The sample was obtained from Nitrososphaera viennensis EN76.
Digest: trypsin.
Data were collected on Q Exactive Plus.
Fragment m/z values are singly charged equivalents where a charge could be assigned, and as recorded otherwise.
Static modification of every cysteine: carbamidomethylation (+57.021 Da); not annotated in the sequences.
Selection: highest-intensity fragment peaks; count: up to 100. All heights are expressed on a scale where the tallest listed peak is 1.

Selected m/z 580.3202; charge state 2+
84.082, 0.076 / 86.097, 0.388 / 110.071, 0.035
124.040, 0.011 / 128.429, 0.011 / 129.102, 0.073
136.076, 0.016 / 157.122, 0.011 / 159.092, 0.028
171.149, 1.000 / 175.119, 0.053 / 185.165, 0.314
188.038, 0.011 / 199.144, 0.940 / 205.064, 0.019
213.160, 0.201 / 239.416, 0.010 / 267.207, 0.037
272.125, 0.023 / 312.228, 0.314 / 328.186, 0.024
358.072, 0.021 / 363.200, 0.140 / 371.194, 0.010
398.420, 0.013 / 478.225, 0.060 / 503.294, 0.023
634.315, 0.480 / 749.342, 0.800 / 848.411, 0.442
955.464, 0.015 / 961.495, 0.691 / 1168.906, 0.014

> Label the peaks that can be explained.
y1 at 175.119; y3 at 363.200; y4 at 478.225; y6 at 634.315; y7 at 749.342; y8 at 848.411; y9 at 961.495; b2 at 199.144; b3 at 312.228; a2 at 171.149; int(VL-28) at 185.165; int(VL) at 213.160; int(VDG) at 272.125; int(LVD) at 328.186; int(VDGV) at 371.194; imm. L/I at 86.097

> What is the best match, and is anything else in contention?
VVLVDGVDTSR 0.99